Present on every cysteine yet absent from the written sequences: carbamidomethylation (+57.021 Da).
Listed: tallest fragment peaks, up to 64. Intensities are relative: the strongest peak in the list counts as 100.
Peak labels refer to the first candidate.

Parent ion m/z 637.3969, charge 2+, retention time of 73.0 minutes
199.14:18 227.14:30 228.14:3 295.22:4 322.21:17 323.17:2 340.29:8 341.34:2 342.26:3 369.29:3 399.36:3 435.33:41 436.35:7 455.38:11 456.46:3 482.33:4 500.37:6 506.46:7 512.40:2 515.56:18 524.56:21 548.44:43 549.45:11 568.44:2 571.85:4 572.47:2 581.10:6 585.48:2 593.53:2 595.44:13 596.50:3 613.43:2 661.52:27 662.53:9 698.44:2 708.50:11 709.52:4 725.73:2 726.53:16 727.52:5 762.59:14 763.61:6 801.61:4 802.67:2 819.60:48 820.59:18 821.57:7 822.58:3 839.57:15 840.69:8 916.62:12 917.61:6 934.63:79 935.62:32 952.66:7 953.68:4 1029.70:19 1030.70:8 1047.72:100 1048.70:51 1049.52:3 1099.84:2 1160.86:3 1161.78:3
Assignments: y2 +FR 322.21, y3 +I 435.33, y4 +I 548.44, y5 +L 661.52, y6 +T 762.59, y7 +G 819.60, y8 +D 934.63, y9 +I 1047.72, y9 2+ 524.56, y10 +L 1160.86, y10 2+ 581.10, b2 +IL 227.14, b3 +I 340.29, b4 +D 455.38, b5 +G 512.40, b6 +T 613.43, b7 +L 726.53, b8 +I 839.57, b9 +I 952.66, b10 +F 1099.84, y7-H2O 801.61, y8-H2O 916.62, y9-H2O 1029.70, y9-H2O 2+ 515.56, b6-H2O 595.44, b7-H2O 708.50, a2 199.14, y3 isotope 436.35, b4 isotope 456.46, y4 isotope 549.45, b6-H2O isotope 596.50, y5 isotope 662.53, b7 isotope 727.52, y6 isotope 763.61, y7-H2O isotope 802.67, y7 isotope 820.59, b8 isotope 840.69, y8 isotope 935.62, b9 isotope 953.68, y9 isotope 1048.70, y10 isotope 1161.78
Interpretation: ILIDGTLIIFR
Confidence in the match: confident
Mods: none; Calculated monoisotopic mass: 1272.7806 Da; Share of listed intensity explained: 90%; Cleavages seen: 10 of 10; Measured neutral mass: 1272.779 Da; Order not fixed by the main ion series: none

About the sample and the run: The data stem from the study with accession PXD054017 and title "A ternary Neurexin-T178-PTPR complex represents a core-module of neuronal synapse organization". Species listed for the study: Mus musculus and Rattus norvegicus. Sample details: material: brain membrane fraction; treatment: affinity purification with anti-NRX1A; method: Orbitrap Elite, CID top10. Proteolysis: trypsin. The peptide ions were fragmented by CID. Fragments were measured at unit resolution, so match them within 0.5 m/z.